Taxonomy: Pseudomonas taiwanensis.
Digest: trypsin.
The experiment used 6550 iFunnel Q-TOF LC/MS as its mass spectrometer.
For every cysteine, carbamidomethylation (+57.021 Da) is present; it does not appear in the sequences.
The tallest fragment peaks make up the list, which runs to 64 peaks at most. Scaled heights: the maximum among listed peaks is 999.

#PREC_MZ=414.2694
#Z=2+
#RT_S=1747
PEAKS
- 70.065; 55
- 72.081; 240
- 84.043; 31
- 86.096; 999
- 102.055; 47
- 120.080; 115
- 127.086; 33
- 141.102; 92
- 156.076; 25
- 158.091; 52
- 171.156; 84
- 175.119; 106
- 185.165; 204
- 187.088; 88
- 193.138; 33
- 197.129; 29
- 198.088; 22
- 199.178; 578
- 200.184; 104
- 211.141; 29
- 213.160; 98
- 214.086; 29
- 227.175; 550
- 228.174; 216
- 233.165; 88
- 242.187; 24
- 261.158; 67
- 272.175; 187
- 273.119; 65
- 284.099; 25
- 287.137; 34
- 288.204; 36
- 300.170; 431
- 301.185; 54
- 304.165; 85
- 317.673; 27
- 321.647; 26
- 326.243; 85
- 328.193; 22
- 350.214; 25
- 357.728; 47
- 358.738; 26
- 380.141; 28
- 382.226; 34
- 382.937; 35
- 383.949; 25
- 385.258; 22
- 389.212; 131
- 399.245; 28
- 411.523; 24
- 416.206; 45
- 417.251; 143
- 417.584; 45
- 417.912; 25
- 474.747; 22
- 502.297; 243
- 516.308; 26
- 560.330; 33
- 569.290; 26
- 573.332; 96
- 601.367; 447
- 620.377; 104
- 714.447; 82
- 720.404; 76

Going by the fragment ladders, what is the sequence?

Charge 2+ and m/z 414.2694 put the neutral mass of the precursor at 826.524 Da.

y ions in order from the C-terminus, measured from water plus a proton (19.018):
y1 175.119: +156.101 = R
y3 389.212: +214.093 = possibly D + V
y4 502.297: +113.085 = L/I
y5 601.367: +99.070 = V
y6 714.447: +113.080 = L/I
MH+ - last y ion: 113.08 = L/I

From the N-terminus, the b series, with one proton (1.007) as its origin:
b2 227.175: +226.168 = tentatively L/I + L/I
b3 326.243: +99.068 = V

Together the steps give LLVL[214.093 Da]R, with each open stretch written as its mass. Any L could be I.

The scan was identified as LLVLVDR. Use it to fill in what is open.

214.093 Da is VD, whose residues add up to 214.095.
Peptide mass: 826.528 Da (calculated).

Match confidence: strong
Labelled peaks:
* 72.081 = V immonium
* 86.096 = L/I immonium
* 158.091 = y1-NH3+
* 175.119 = y1+
* 185.165 = internal-LV-CO
* 199.178 = a2+
* 213.160 = internal-LV
* 227.175 = b2+
* 273.119 = y2-NH3+
* 301.185 = y5++
* 326.243 = b3+
* 357.728 = y6++
* 389.212 = y3+
* 502.297 = y4+
* 601.367 = y5+
* 714.447 = y6+